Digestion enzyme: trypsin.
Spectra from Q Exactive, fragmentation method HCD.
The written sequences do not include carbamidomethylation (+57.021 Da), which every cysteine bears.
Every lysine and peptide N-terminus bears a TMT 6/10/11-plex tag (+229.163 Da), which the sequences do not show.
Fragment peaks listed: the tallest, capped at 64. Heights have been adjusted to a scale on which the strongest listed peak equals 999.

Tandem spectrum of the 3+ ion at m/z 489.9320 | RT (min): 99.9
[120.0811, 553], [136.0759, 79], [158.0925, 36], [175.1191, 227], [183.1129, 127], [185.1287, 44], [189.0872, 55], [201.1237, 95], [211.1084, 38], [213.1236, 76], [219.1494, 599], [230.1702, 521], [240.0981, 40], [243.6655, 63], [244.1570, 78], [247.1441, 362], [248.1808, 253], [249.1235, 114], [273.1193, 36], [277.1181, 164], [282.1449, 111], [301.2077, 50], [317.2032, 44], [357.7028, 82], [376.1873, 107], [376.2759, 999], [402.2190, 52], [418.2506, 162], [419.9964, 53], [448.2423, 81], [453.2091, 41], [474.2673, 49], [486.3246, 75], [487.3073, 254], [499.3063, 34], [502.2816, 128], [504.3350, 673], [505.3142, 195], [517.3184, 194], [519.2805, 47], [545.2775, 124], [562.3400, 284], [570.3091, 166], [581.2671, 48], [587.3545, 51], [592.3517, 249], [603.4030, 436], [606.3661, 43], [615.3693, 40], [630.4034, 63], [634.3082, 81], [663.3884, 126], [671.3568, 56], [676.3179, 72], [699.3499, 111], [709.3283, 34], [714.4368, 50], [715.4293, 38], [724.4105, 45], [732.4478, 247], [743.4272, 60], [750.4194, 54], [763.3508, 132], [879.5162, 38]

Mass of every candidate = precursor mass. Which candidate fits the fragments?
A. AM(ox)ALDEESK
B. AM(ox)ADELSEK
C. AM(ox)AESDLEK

Answer: B, AM(ox)ADELSEK.

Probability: 0.99
Marked peaks:
- tag ion, 230.17
- y2-H2O++, 244.16
- b1, 301.21
- y1, 376.28
- b2, 448.24
- y2-H2O, 487.31
- y2, 505.31
- b3, 519.28
- b4-CH4SO, 570.31
- y3, 592.35
- b4, 634.31
- b5-CH4SO, 699.35
- b5, 763.35